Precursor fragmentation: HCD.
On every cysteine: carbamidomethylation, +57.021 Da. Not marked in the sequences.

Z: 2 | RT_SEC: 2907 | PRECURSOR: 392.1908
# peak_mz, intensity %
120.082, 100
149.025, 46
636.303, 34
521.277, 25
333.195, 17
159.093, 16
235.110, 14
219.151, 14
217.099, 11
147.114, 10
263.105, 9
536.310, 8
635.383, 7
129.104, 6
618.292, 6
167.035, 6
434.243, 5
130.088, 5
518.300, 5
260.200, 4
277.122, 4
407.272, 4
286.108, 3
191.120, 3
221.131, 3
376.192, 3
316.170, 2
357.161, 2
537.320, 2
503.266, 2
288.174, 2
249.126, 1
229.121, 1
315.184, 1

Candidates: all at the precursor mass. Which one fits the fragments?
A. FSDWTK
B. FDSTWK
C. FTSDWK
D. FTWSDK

Option B. b and y ions matched in the spectrum: 4 for A, 6 for B, 4 for C and 3 for D.

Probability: 0.99
Peak labels:
imm F 120.082
y(1)-H2O 129.104
y(1)-NH3 130.088
y(1) 147.114
imm W 159.093
a(2) 235.110
b(2) 263.105
y(2)-H2O 315.184
y(2)-NH3 316.170
y(2) 333.195
y(3) 434.243
y(4)-H2O 503.266
y(4) 521.277
y(5)-H2O 618.292
y(5) 636.303